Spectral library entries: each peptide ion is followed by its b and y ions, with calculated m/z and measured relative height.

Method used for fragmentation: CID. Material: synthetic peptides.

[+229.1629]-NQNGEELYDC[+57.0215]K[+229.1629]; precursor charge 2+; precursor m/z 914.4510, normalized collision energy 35
(344.213, 700) b1
(376.276, 700) y1
(472.272, 700) b2
(536.306, 10000) y2
(586.315, 1200) b3
(643.336, 400) b4
(651.333, 1600) y3
(772.379, 2300) b5
(814.397, 2000) y4
(901.421, 1300) b6
(927.481, 1700) y5
(1014.505, 1700) b7
(1056.523, 1700) y6
(1177.569, 1500) b8
(1185.566, 400) y7
(1242.587, 1700) y8
(1292.596, 9302) b9
(1356.630, 800) y9
(1452.626, 500) b10
(1484.689, 400) y10

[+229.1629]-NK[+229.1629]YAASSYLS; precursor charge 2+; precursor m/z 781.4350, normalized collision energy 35
(503.808, 1000) b5²⁺
(547.324, 1600) b6²⁺
(590.840, 4399) b7²⁺
(672.372, 9902) b8²⁺
(701.471, 200) b2
(728.914, 10000) b9²⁺
(864.534, 300) b3
(935.571, 300) b4
(1006.609, 400) b5
(1093.641, 200) b6
(1180.673, 200) b7
(1343.736, 100) b8

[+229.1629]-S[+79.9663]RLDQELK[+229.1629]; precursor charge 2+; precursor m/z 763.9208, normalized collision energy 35
(376.276, 1600) y1
(397.169, 200) b1
(455.223, 300) b5²⁺
(489.360, 2200) y2
(553.270, 200) b2
(565.840, 500) y7²⁺
(576.287, 200) b7²⁺
(618.402, 500) y3
(666.354, 1700) b3
(746.461, 10000) y4
(781.381, 3401) b4
(861.488, 700) y5
(909.439, 400) b5
(974.572, 600) y6
(1038.482, 800) b6
(1130.673, 400) y7
(1151.566, 700) b7

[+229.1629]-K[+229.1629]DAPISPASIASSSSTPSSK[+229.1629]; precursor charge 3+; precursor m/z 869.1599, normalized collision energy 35
(324.200, 200) y4²⁺
(351.731, 700) b2²⁺
(374.724, 100) y5²⁺
(376.276, 500) y1
(435.776, 100) b4²⁺
(463.308, 400) y2
(492.318, 400) b5²⁺
(535.834, 600) b6²⁺
(550.340, 300) y3
(584.306, 200) y10²⁺
(587.428, 200) b1
(619.879, 800) b8²⁺
(647.393, 10000) y4
(663.395, 2200) b9²⁺
(702.455, 900) b2
(719.937, 2200) b10²⁺
(748.440, 2600) y5
(755.456, 6802) b11²⁺
(768.409, 600) y14²⁺
(773.492, 400) b3
(798.972, 4099) b12²⁺
(811.925, 400) y15²⁺
(835.472, 2700) y6
(842.488, 1100) b13²⁺
(886.004, 1500) b14²⁺
(916.994, 200) y17²⁺
(922.504, 2200) y7
(929.520, 1700) b15²⁺
(952.512, 100) y18²⁺
(980.044, 4700) b16²⁺
(983.629, 500) b5
(1009.536, 1500) y8
(1010.026, 400) y19²⁺
(1028.570, 100) b17²⁺
(1070.661, 700) b6
(1072.086, 300) b18²⁺
(1096.568, 2000) y9
(1115.602, 500) b19²⁺
(1167.605, 1500) y10
(1238.751, 200) b8
(1280.690, 300) y11
(1325.783, 200) b9
(1367.722, 200) y12
(1438.759, 200) y13
(1509.904, 200) b11
(1535.811, 200) y14
(1904.017, 100) y18

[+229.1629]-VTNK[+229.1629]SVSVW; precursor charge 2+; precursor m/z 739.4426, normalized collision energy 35
(329.239, 600) b1
(430.286, 200) b2
(451.297, 800) b4²⁺
(494.813, 2100) b5²⁺
(544.329, 4299) b3
(587.863, 10000) b7²⁺
(637.398, 7598) b8²⁺
(901.587, 200) b4
(934.556, 300) y6
(988.619, 200) b5
(1048.599, 300) y7
(1087.688, 200) b6
(1149.646, 1200) y8
(1174.720, 200) b7

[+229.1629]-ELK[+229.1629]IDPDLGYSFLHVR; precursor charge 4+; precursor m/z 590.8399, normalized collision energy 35
(175.119, 200) y1
(262.669, 300) y4²⁺
(274.187, 400) y2
(307.836, 100) y7³⁺
(326.843, 200) y8³⁺
(336.203, 600) y5²⁺
(359.213, 300) b1
(379.719, 1100) y6²⁺
(411.246, 2600) y3
(435.231, 200) y11³⁺
(461.251, 1200) y7²⁺
(472.297, 900) b2
(473.574, 400) y12³⁺
(489.761, 1500) y8²⁺
(511.268, 500) y13³⁺
(524.330, 3101) y4
(529.337, 10000) b5²⁺
(546.303, 3000) y9²⁺
(577.863, 3301) b6²⁺
(603.817, 200) y10²⁺
(630.354, 200) y14³⁺
(635.376, 6401) b7²⁺
(652.343, 2200) y11²⁺
(671.399, 2400) y5
(691.918, 2600) b8²⁺
(696.391, 1700) b14³⁺
(709.857, 300) y12²⁺
(720.429, 5898) b9²⁺
(729.414, 1200) b15³⁺
(758.431, 3701) y6
(766.399, 300) y13²⁺
(801.961, 1400) b10²⁺
(829.555, 100) b3
(845.477, 1300) b11²⁺
(919.011, 500) b12²⁺
(921.494, 500) y7
(975.553, 800) b13²⁺
(978.516, 800) y8
(1057.666, 100) b5

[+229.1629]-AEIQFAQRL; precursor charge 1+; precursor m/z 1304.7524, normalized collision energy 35
(430.250, 2100) b2
(487.299, 200) y4
(543.334, 2000) b3
(634.367, 600) y5
(671.393, 5498) b4
(762.426, 2400) y6
(818.461, 5698) b5
(875.510, 10000) y7
(889.498, 5000) b6
(1004.552, 400) y8
(1017.557, 5498) b7
(1173.658, 7202) b8

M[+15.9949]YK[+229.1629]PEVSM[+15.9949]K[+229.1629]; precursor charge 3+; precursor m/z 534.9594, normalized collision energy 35
(262.159, 300) y2²⁺
(305.675, 1100) y3²⁺
(311.106, 900) b2
(334.686, 3201) b3²⁺
(355.209, 1000) y4²⁺
(376.276, 2000) y1
(383.212, 100) b4²⁺
(419.731, 100) y5²⁺
(447.733, 1801) b5²⁺
(468.257, 10000) y6²⁺
(497.267, 7900) b6²⁺
(523.311, 2400) y2
(540.784, 500) b7²⁺
(610.343, 5000) y3
(614.301, 900) b8²⁺
(646.886, 2100) y7²⁺
(668.364, 4500) b3
(709.412, 1400) y4
(728.418, 500) y8²⁺
(838.454, 100) y5
(894.459, 400) b5
(935.507, 1899) y6
(993.528, 400) b6

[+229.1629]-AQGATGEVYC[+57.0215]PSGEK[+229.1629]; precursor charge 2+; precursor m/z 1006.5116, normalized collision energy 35
(301.207, 300) b1
(376.276, 2000) y1
(429.266, 1300) b2
(486.287, 1400) b3
(505.318, 400) y2
(557.324, 1801) b4
(562.340, 1400) y3
(649.372, 900) y4
(658.372, 1400) b5
(715.394, 900) b6
(728.353, 700) y11²⁺
(746.425, 10000) y5
(844.436, 6401) b7
(906.455, 5400) y6
(943.505, 4900) b8
(1069.519, 5400) y7
(1106.568, 3799) b9
(1168.587, 3000) y8
(1266.599, 4099) b10
(1297.630, 800) y9
(1354.651, 2600) y10
(1450.683, 500) b12
(1455.699, 1700) y11
(1507.705, 200) b13
(1526.736, 500) y12
(1583.757, 1100) y13
(1636.747, 1600) b14
(1711.816, 300) y14

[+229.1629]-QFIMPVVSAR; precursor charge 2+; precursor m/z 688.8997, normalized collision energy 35
(246.156, 200) y2
(314.692, 100) y6²⁺
(333.188, 300) y3
(358.229, 5200) b1
(432.257, 400) y4
(505.297, 5298) b2
(531.325, 300) y5
(618.381, 6201) b3
(628.378, 5400) y6
(749.422, 8799) b4
(759.418, 5601) y7
(846.474, 300) b5
(872.502, 5498) y8
(945.543, 3501) b6
(1019.571, 10000) y9
(1044.611, 2200) b7
(1131.643, 1100) b8
(1202.681, 900) b9

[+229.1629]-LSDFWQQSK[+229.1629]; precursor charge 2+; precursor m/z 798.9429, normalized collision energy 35
(343.254, 1400) b1
(376.276, 1100) y1
(430.286, 700) b2
(463.308, 1801) y2
(545.313, 10000) b3
(591.366, 1899) y3
(692.382, 2000) b4
(719.425, 2300) y4
(878.461, 1801) b5
(905.504, 2100) y5
(1006.520, 1801) b6
(1052.573, 9302) y6
(1134.578, 1300) b7
(1167.600, 900) y7
(1221.610, 800) b8
(1254.632, 2900) y8